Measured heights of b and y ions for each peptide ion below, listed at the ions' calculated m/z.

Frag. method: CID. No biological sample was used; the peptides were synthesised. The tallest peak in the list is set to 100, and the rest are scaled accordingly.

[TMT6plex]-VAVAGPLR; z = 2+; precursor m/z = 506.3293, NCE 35
175.119 [26] y1
329.239 [44] b1
385.256 [5] y3
400.276 [41] b2
442.277 [19] y4
499.344 [35] b3
513.314 [24] y5
570.381 [45] b4
612.383 [27] y6
627.403 [100] b5
683.420 [100] y7
724.456 [5] b6
837.540 [45] b7

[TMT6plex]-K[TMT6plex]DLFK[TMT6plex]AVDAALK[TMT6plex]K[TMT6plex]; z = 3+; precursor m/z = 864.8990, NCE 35
376.276 [24] y1
459.331 [2] y4²⁺
494.850 [33] y5²⁺
552.363 [2] y6²⁺
587.428 [10] b1
637.416 [4] y8²⁺
660.436 [22] b5²⁺
695.955 [25] b6²⁺
702.455 [27] b2
733.534 [16] y2
745.489 [14] b7²⁺
803.003 [100] b8²⁺
815.539 [16] b3
838.521 [18] b9²⁺
846.618 [27] y3
874.040 [12] b10²⁺
889.579 [6] y10²⁺
917.655 [12] y4
930.582 [10] b11²⁺
946.121 [43] y11²⁺
962.608 [6] b4
988.692 [67] y5
1003.635 [16] y12²⁺
1103.719 [18] y6
1109.211 [18] b12²⁺
1202.787 [6] y7
1273.824 [6] y8
1604.998 [16] b8

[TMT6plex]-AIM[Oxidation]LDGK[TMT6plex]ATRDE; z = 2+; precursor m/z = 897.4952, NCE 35
301.207 [3] b1
414.291 [5] b2
419.188 [2] y3
503.280 [6] y7²⁺
520.236 [1] y4
561.327 [3] b3
591.273 [2] y5
637.881 [1] b8²⁺
674.411 [2] b4
688.405 [1] b9²⁺
690.853 [1] y10²⁺
747.395 [2] y11²⁺
766.455 [6] b10²⁺
789.438 [52] b5
823.969 [62] b11²⁺
948.531 [1] y6
1005.553 [100] y7
1120.580 [5] y8
1233.664 [3] y9
1274.754 [1] b8
1380.699 [2] y10
1493.783 [2] y11

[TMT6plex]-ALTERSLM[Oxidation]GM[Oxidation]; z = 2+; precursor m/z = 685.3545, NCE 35
301.207 [11] b1
414.291 [11] b2
483.194 [5] y4
574.321 [11] b8²⁺
602.831 [16] b9²⁺
644.382 [100] b4
726.327 [5] y6
956.418 [5] y8
1069.502 [5] y9

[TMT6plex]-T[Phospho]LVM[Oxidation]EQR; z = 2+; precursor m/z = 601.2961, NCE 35
175.119 [14] y1
303.178 [100] y2
339.666 [2] y5²⁺
396.208 [1] y6²⁺
411.184 [44] b1
432.220 [17] y3
524.268 [20] b2
579.255 [78] y4
623.337 [50] b3
678.324 [20] y5
770.372 [18] b4
791.408 [71] y6
899.415 [61] b5
1027.473 [16] b6

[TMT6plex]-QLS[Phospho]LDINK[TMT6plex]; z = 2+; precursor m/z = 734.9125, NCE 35
358.229 [28] b1
359.718 [15] y4²⁺
376.276 [90] y1
416.260 [8] y5²⁺
471.313 [29] b2
490.319 [30] y2
499.760 [5] y6²⁺
556.302 [23] y7²⁺
603.403 [100] y3
638.311 [18] b3
718.430 [65] y4
751.395 [11] b4
831.514 [49] y5
866.422 [41] b5
979.506 [16] b6
998.512 [13] y6
1093.549 [19] b7
1111.596 [14] y7